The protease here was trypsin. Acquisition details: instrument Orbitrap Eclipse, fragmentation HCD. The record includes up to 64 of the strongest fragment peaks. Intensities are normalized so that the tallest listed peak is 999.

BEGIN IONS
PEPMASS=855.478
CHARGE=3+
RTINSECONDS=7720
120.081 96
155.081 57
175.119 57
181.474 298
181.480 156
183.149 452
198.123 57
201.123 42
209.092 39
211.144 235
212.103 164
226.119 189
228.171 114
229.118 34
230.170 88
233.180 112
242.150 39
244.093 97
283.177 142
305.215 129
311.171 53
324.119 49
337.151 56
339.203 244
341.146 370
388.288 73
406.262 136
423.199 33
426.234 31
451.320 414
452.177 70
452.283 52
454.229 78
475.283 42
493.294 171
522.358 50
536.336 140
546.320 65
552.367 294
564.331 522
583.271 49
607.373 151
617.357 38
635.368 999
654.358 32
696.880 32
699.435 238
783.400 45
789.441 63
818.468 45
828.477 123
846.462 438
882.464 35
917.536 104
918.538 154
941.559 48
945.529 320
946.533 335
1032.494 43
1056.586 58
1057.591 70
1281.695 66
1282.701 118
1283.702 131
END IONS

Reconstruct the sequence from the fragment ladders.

In neutral form, the 3+ precursor at m/z 855.478 has a mass of 2563.412 Da.

Reading from the C-terminal end, the y series starts at water plus a proton (19.018):
y1 451.320: +432.302 = K(+304.21)
y2 552.367: +101.047 = T
y3 699.435: +147.068 = F
y4 828.477: +129.042 = E
y5 941.559: +113.082 = L/I
y6 1056.586: +115.027 = D
y8 1281.695: +225.109 = a gap that could be P + Q
Mass difference, last y ion to MH+: 1282.72 = residues not identified by this step

The b ions, taken from the N-terminus, build up from a proton (1.007):
b1 406.262: +405.255 = T with the terminal +304.21
b2 493.294: +87.032 = S
b3 564.331: +71.037 = A
b4 635.368: +71.037 = A
b6 789.441: +154.073 = a gap that could be G + P
b7 846.462: +57.021 = G
b8 945.529: +99.067 = V

The complement of y 1281.695 lies 338.20 from b 945.529: residues not identified by this step

From these steps alone: [TMTpro]-TSAA[gap 154.073]GV[gap 338.20][gap 225.109]DLEFTK[TMTpro]. I and L are not distinguished.

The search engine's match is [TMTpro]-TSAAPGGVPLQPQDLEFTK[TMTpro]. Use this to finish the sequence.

154.073 Da is PG, whose residues add up to 154.074.
338.20 Da is PLQ, whose residues add up to 338.195.
225.109 Da is PQ, whose residues add up to 225.111.
Its calculated mass is 2563.414 Da, and the precursor gives 2563.412.

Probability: 99%
What each peak is: y1 (451.320) | y2 (552.367) | y3 (699.435) | y4 (828.477) | y5 (941.559) | y6 (1056.586) | y8 (1281.695) | b1 (406.262) | b2 (493.294) | b3 (564.331) | b4 (635.368) | b6 (789.441) | b7 (846.462) | b8 (945.529) | b2-H2O (475.283) | b3-H2O (546.320) | b4-H2O (617.357) | a3 (536.336) | a4 (607.373) | a7 (818.468) | a8 (917.536) | int(PG) (155.081) | int(PL-CO) (183.149) | int(QP-CO) (198.123) | int(DL-CO) (201.123) | int(PL) (211.144) | int(PGG) (212.103) | int(QP) (226.119) | int(DL) (229.118) | int(LQ) (242.150) | int(QD) (244.093) | int(PGGV) (311.171) | int(PLQ) (339.203) | int(PQD) (341.146) | int(PQDL) (454.229) | int(PQDLE) (583.271) | immonium F (120.081) | intact tag (305.215) | b8+i (946.533) | y6+i (1057.591)